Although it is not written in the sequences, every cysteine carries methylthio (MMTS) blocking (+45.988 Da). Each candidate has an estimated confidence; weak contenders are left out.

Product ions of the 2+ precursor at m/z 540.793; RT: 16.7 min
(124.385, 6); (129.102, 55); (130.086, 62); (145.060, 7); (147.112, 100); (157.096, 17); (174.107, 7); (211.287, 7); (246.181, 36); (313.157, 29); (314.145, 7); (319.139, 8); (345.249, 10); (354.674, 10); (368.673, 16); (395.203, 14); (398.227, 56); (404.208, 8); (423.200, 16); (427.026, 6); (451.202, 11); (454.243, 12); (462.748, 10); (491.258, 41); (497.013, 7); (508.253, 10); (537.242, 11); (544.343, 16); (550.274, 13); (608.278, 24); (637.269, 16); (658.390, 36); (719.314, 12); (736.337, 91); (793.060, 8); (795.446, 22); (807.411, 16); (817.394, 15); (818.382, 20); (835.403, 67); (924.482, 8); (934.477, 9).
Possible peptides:
- VGEHNAQVVK	near certain
Modifications: none
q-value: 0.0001
Neutral mass: 1079.571 Da
Identified fragments: a2 129.102; y1-NH3 130.086; y1 147.112; b2 157.096; y2 246.181; int(NAQ) 314.145; y3 345.249; b7 2+ 368.673; a4 395.203; y7 2+ 398.227; b4 423.200; int(HNAQ) 451.202; y8 2+ 462.748; y9 2+ 491.258; b5 537.242; y5 544.343; b6 608.278; y6 658.390; b7-NH3 719.314; b7 736.337; y7 795.446; a8 807.411; b8-H2O 817.394; b8-NH3 818.382; b8 835.403; y8 924.482; b9 934.477

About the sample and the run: Species: Marchantia polymorpha. Digest: trypsin. The measurements used Orbitrap Exploris 480 as the mass spectrometer and HCD for fragmentation.